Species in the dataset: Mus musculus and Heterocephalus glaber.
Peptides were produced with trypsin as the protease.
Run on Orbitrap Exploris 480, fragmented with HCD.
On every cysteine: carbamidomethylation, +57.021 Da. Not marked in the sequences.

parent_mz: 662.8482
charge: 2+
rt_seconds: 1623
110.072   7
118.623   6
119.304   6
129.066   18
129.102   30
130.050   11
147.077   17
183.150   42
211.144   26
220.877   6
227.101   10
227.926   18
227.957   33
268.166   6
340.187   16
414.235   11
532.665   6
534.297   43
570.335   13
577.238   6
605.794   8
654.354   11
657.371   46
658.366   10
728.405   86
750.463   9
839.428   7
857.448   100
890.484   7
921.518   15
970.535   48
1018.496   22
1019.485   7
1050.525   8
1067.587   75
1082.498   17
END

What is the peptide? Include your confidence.
GAEPLEASRPAVQ (prob. 99%)

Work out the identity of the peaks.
[(147.077, "y1"), (414.235, "y4"), (570.335, "y5"), (657.371, "y6"), (728.405, "y7"), (857.448, "y8"), (970.535, "y9"), (1067.587, "y10"), (534.297, "y10++"), (129.066, "b2"), (130.050, "y1-NH3"), (183.150, "internal PL-CO"), (211.144, "internal PL"), (227.101, "internal EP"), (268.166, "internal PAV"), (340.187, "internal EPL"), (654.354, "internal PLEASR")]

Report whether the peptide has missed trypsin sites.
No.

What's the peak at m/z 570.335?
m/z 570.335 is y5: the last 5 residues (RPAVQ), charge 1+.